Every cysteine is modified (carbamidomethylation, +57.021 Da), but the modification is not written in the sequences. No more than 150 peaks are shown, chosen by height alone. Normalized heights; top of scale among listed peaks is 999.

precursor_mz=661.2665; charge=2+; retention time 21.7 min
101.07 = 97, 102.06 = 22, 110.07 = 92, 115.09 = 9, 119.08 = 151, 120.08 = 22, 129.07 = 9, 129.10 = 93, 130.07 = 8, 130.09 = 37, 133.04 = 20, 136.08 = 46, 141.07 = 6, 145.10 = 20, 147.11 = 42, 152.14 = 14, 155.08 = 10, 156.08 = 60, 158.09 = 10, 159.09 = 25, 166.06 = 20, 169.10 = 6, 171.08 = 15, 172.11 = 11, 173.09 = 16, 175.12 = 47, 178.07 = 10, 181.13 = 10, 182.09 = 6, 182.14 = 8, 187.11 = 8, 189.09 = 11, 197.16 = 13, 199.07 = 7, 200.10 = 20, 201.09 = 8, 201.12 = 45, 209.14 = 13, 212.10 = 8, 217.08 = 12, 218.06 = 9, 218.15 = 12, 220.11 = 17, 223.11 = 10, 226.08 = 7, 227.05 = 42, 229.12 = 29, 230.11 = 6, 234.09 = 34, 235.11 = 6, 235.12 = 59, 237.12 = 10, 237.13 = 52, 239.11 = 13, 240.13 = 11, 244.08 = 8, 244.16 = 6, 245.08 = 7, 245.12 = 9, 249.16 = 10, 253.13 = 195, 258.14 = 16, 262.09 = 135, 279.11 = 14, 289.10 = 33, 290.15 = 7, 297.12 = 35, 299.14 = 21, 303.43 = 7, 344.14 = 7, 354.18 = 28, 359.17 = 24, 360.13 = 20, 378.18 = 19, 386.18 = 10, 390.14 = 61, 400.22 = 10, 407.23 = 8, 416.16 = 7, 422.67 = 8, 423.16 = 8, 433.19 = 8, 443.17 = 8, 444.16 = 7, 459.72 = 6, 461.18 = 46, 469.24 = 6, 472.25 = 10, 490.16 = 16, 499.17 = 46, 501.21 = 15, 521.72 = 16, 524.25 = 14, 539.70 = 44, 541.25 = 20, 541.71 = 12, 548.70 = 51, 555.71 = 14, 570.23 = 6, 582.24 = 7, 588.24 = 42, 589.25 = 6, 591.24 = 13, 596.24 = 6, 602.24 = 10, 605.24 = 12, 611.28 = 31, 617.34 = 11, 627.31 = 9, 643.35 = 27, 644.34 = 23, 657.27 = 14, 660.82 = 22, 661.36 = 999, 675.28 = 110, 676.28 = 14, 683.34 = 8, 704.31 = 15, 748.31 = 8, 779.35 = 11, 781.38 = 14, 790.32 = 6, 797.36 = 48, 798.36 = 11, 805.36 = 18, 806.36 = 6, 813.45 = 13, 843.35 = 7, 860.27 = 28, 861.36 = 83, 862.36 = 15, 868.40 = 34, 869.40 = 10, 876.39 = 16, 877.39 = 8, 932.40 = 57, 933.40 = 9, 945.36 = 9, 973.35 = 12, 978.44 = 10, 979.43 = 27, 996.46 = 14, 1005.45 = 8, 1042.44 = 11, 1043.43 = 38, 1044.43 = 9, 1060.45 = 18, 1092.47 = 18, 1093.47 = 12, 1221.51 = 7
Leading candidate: TCQAWSSM(ox)TPH
Chance of being right: 99%
Other possibilities: none
Modifications: oxidation on M8 | Formula: C54H80N16O19S2 | Calculated monoisotopic mass: 1320.5227 Da | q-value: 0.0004 | Residues whose order the peaks leave open: T1-C2
Fragment ions:
y1+: 156.08
y2+: 253.13
y3+: 354.18
y4+: 501.21
y5+: 588.24
y6+: 675.28
y7+: 861.36
y8+: 932.40
y9+: 1060.45
b2+: 262.09
b3+: 390.14
b4+: 461.18
y2-H2O+: 235.12
y5-CH4SO+: 524.25
y5-H2O+: 570.23
y6-CH4SO+: 611.28
y6-H2O+: 657.27
y7-CH4SO+: 797.36
y7-H2O+: 843.35
y8-CH4SO+: 868.40
y9-CH4SO+: 996.46
y9-H2O+: 1042.44
y9-NH3+: 1043.43
y9-H2O++: 521.72
b2-H2O+: 244.08
b4-H2O+: 443.17
b4-NH3+: 444.16
a2+: 234.09
a4+: 433.19
internal-CQA: 360.13
internal-QAW: 386.18
internal-SSM(ox)T: 423.16
imm(Q): 101.07
imm(H): 110.07
imm(C(cam)): 133.04
imm(W): 159.09
y5+ isotope: 589.25
y6+ isotope: 676.28
y7-CH4SO+ isotope: 798.36
y7+ isotope: 862.36
y8-CH4SO+ isotope: 869.40
y8+ isotope: 933.40
y9-NH3+ isotope: 1044.43

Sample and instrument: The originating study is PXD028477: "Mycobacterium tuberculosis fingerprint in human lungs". Species listed for the study: Homo sapiens and Mycobacterium tuberculosis H37Rv. Sample conditions: material: exhaled breath condensate; extract: total protein, trypsin digest. Proteins were digested with trypsin. Instrument | Q Exactive HF-X.